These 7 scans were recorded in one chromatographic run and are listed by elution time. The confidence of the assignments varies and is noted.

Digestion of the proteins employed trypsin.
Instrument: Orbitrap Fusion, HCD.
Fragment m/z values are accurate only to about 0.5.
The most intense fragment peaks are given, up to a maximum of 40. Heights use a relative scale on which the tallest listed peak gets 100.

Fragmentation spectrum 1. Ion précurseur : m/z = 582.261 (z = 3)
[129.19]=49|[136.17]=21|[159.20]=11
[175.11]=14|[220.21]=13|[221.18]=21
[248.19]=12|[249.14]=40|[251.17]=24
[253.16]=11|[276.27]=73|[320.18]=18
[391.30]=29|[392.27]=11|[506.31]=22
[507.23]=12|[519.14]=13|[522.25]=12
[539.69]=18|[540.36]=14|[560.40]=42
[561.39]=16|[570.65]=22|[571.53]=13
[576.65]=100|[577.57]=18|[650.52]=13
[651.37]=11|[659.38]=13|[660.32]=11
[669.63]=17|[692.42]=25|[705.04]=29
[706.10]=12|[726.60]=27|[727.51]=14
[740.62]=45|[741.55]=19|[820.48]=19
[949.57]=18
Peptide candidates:
1) QHAAMEKEQWN(+0.98)DTR - 90%
Elemental formula: C72H109N23O26S | Monoisotopic mass: 1743.7635 Da | Backbone bonds with an ion: 10 of 13 | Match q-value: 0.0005 | Order not shown by the fragments: Q1-H2, M5-K7
Peak identities:
[129.19]=49 "none"|[136.17]=21 "none"|[159.20]=11 "imm. W"
[175.11]=14 "y1"|[220.21]=13 "none"|[221.18]=21 "none"
[248.19]=12 "b2-H2O"|[249.14]=40 "b2-NH3"|[251.17]=24 "none"
[253.16]=11 "none"|[276.27]=73 "y2"|[320.18]=18 "b3-NH3"
[391.30]=29 "y3"|[392.27]=11 "y3 13C"|[506.31]=22 "y4"
[507.23]=12 "none"|[519.14]=13 "none"|[522.25]=12 "b5-NH3"
[539.69]=18 "y8^2+ or y13^3+"|[540.36]=14 "none"|[560.40]=42 "none"
[561.39]=16 "none"|[570.65]=22 "none"|[571.53]=13 "none"
[576.65]=100 "prec-H2O^3+"|[577.57]=18 "none"|[650.52]=13 "none"
[651.37]=11 "none"|[659.38]=13 "none"|[660.32]=11 "none"
[669.63]=17 "y10^2+"|[692.42]=25 "y5"|[705.04]=29 "y11^2+"
[706.10]=12 "none"|[726.60]=27 "b12-H2O^2+"|[727.51]=14 "none"
[740.62]=45 "y12^2+"|[741.55]=19 "none"|[820.48]=19 "y6"
[949.57]=18 "y7"

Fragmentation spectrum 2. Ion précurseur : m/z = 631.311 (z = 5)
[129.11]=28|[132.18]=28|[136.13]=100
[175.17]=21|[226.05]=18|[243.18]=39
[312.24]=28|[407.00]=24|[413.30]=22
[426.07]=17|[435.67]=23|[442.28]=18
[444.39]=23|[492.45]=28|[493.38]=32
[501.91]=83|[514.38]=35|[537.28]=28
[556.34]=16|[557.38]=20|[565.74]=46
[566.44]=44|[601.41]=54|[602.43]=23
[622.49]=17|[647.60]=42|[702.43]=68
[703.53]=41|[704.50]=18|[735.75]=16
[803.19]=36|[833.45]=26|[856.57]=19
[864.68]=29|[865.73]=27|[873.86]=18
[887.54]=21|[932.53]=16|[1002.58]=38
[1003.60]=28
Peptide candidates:
1) NQQALEMLKPHQEPTLYGAN(+0.98)GQTSTTHR as its M+1 isotope - 90%
Elemental formula: C133H211N41O46S | Monoisotopic mass: 3150.5153 Da | Backbone bonds with an ion: 13 of 27 | Order not shown by the fragments: N1-Q2, Q3-A4, L5-E13, P14-T15, Y17-A19, G21-Q22
Peak identities:
[129.11]=28 "none"|[132.18]=28 "none"|[136.13]=100 "imm. Y"
[175.17]=21 "y1"|[226.05]=18 "none"|[243.18]=39 "b2"
[312.24]=28 "y2"|[407.00]=24 "none"|[413.30]=22 "y3"
[426.07]=17 "none"|[435.67]=23 "none"|[442.28]=18 "b4"
[444.39]=23 "y8^2+"|[492.45]=28 "none"|[493.38]=32 "none"
[501.91]=83 "y9^2+"|[514.38]=35 "y4"|[537.28]=28 "y10^2+ or b5-H2O"
[556.34]=16 "none"|[557.38]=20 "none"|[565.74]=46 "none"
[566.44]=44 "none"|[601.41]=54 "y5"|[602.43]=23 "y5 13C"
[622.49]=17 "none"|[647.60]=42 "y12^2+"|[702.43]=68 "y6"
[703.53]=41 "y6 13C"|[704.50]=18 "none"|[735.75]=16 "none"
[803.19]=36 "y15^2+"|[833.45]=26 "none"|[856.57]=19 "none"
[864.68]=29 "b15-H2O^2+"|[865.73]=27 "none"|[873.86]=18 "b15^2+"
[887.54]=21 "y8"|[932.53]=16 "none"|[1002.58]=38 "y9"
[1003.60]=28 "y9 13C"

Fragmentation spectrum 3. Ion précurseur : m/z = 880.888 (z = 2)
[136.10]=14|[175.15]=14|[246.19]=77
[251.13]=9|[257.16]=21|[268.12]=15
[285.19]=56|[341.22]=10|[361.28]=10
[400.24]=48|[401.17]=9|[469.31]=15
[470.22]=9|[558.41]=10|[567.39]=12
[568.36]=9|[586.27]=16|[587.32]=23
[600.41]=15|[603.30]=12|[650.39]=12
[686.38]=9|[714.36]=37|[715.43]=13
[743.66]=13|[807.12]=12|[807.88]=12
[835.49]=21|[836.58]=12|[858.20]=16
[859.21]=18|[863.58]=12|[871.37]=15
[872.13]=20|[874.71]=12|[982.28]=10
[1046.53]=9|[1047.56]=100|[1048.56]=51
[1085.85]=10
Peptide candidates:
1) FHDWQPDFTPEN(+0.98)AR - 99%
Elemental formula: C80H105N21O25 | Monoisotopic mass: 1759.7590 Da | Backbone bonds with an ion: 9 of 13 | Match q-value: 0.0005 | Order not shown by the fragments: F1-H2, P6-D7, F8-T9, P10-E11
Peak identities:
[136.10]=14 "none"|[175.15]=14 "y1"|[246.19]=77 "y2"
[251.13]=9 "none"|[257.16]=21 "a2"|[268.12]=15 "none"
[285.19]=56 "b2"|[341.22]=10 "none"|[361.28]=10 "y3"
[400.24]=48 "b3"|[401.17]=9 "b3 13C"|[469.31]=15 "none"
[470.22]=9 "none"|[558.41]=10 "none"|[567.39]=12 "none"
[568.36]=9 "none"|[586.27]=16 "b4"|[587.32]=23 "y5"
[600.41]=15 "none"|[603.30]=12 "none"|[650.39]=12 "none"
[686.38]=9 "a5"|[714.36]=37 "b5"|[715.43]=13 "b5 13C"
[743.66]=13 "none"|[807.12]=12 "none"|[807.88]=12 "none"
[835.49]=21 "y7"|[836.58]=12 "y7 13C"|[858.20]=16 "none"
[859.21]=18 "none"|[863.58]=12 "none"|[871.37]=15 "none"
[872.13]=20 "prec-H2O^2+"|[874.71]=12 "none"|[982.28]=10 "none"
[1046.53]=9 "none"|[1047.56]=100 "y9"|[1048.56]=51 "y9 13C"
[1085.85]=10 "none"

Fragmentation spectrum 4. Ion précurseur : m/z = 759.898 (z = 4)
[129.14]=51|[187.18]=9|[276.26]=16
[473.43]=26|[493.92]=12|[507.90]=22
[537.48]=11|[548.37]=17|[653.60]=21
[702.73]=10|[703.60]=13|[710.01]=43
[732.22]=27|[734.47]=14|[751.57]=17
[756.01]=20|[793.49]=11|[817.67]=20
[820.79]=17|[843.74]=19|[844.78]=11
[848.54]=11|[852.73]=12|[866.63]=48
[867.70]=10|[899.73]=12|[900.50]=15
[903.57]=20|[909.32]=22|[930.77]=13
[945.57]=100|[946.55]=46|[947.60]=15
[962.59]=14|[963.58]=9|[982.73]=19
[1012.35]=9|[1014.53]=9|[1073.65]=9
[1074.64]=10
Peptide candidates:
1) LAQQHIEGHYQVDPSLFKPNADFLLR - 90%
Elemental formula: C139H210N38O39 | Monoisotopic mass: 3035.5617 Da | Backbone bonds with an ion: 9 of 25 | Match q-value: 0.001 | Order not shown by the fragments: L1-H9, V12-S15, L16-F17, A21-D22, F23-R26
Peak identities:
[129.14]=51 "none"|[187.18]=9 "none"|[276.26]=16 "none"
[473.43]=26 "y8^2+"|[493.92]=12 "none"|[507.90]=22 "b9^2+"
[537.48]=11 "y9^2+"|[548.37]=17 "y4"|[653.60]=21 "b11^2+"
[702.73]=10 "none"|[703.60]=13 "none"|[710.01]=43 "none"
[732.22]=27 "none"|[734.47]=14 "y6"|[751.57]=17 "b13-H2O^2+"
[756.01]=20 "none"|[793.49]=11 "none"|[817.67]=20 "none"
[820.79]=17 "none"|[843.74]=19 "none"|[844.78]=11 "none"
[848.54]=11 "y7"|[852.73]=12 "b15^2+"|[866.63]=48 "y15^2+"
[867.70]=10 "none"|[899.73]=12 "none"|[900.50]=15 "none"
[903.57]=20 "none"|[909.32]=22 "none"|[930.77]=13 "y16^2+"
[945.57]=100 "y8"|[946.55]=46 "y8 13C"|[947.60]=15 "none"
[962.59]=14 "none"|[963.58]=9 "none"|[982.73]=19 "b17^2+"
[1012.35]=9 "y17^2+"|[1014.53]=9 "b9"|[1073.65]=9 "y9"
[1074.64]=10 "none"

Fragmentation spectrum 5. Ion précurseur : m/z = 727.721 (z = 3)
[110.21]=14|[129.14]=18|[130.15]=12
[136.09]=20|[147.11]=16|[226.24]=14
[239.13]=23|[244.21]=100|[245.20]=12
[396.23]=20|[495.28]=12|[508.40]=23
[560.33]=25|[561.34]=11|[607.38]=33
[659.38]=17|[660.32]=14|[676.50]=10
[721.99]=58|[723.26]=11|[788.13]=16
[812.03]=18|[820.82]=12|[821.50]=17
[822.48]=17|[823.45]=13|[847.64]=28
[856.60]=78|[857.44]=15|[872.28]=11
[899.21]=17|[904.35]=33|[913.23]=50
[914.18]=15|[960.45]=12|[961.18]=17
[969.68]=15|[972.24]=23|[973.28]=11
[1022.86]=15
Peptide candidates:
1) HTGLVVPLDAANVDTDAIIPK with a sodium ion in place of a proton (+21.982 Da) (unlocalised) - 40%
2) none of these - 60%
Peak identities:
[110.21]=14 "none"|[129.14]=18 "y1-H2O"|[130.15]=12 "none"
[136.09]=20 "none"|[147.11]=16 "y1"|[226.24]=14 "y2-H2O"
[239.13]=23 "b2"|[244.21]=100 "y2"|[245.20]=12 "none"
[396.23]=20 "none"|[495.28]=12 "none"|[508.40]=23 "b5"
[560.33]=25 "none"|[561.34]=11 "none"|[607.38]=33 "b6"
[659.38]=17 "none"|[660.32]=14 "none"|[676.50]=10 "none"
[721.99]=58 "prec-H2O^3+"|[723.26]=11 "none"|[788.13]=16 "y15^2+"
[812.03]=18 "b16-H2O^2+"|[820.82]=12 "b16^2+"|[821.50]=17 "none"
[822.48]=17 "none"|[823.45]=13 "none"|[847.64]=28 "b17-H2O^2+"
[856.60]=78 "b17^2+"|[857.44]=15 "none"|[872.28]=11 "none"
[899.21]=17 "none"|[904.35]=33 "none"|[913.23]=50 "b18^2+"
[914.18]=15 "none"|[960.45]=12 "none"|[961.18]=17 "none"
[969.68]=15 "b19^2+"|[972.24]=23 "y19^2+"|[973.28]=11 "none"
[1022.86]=15 "y20^2+"

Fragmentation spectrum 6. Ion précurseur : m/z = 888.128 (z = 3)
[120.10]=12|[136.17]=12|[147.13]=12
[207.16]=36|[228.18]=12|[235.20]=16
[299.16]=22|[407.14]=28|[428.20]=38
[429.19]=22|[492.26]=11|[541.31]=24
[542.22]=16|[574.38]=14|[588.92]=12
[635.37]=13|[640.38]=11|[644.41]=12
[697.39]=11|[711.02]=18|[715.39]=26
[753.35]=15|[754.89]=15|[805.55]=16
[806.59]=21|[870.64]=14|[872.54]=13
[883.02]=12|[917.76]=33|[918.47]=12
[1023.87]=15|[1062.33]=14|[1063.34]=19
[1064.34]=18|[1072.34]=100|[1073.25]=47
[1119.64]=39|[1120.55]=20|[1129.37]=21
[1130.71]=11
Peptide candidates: unknown

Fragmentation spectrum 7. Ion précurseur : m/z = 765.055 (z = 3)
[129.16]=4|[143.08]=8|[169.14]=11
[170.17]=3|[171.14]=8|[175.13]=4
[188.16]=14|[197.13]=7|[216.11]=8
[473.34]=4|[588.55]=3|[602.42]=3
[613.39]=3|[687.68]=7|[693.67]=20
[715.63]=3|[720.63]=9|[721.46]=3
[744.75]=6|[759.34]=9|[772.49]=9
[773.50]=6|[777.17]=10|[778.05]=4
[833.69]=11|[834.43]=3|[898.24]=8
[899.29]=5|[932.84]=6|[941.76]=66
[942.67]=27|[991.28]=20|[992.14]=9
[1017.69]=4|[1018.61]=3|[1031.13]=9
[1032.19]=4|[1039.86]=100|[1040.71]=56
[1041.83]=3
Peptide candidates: unassigned